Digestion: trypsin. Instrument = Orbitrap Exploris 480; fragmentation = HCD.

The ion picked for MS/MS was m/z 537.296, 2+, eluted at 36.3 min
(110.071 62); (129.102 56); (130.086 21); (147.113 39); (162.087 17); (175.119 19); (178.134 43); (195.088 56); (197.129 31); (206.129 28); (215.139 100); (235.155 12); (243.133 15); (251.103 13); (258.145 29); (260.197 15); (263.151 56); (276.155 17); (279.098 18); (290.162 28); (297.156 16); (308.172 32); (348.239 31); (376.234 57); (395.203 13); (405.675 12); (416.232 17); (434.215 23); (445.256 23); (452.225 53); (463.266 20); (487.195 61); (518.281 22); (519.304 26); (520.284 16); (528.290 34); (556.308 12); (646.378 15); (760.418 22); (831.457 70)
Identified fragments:
147.113 y(1) +K
276.155 y(2) +E
518.281 y(4) +LE
646.378 y(5) +K
760.418 y(6) +N
831.457 y(7) +A
416.232 y(7)++
243.133 b(2) +EI
556.308 b(5) +ANK
129.102 y(1)-H2O
130.086 y(1)-NH3
258.145 y(2)-H2O
215.139 a(2)
528.290 prec-H2O++
Proposed peptides:
  EIANKLEEK (confidence 99%)
Modifications: none
Elemental formula: C46H80N12O17
Monoisotopic mass: 1072.5764 Da
Intensity explained: 37%
Bonds covered: 6 of 8
Order taken from the database: E1-I2, L6-E7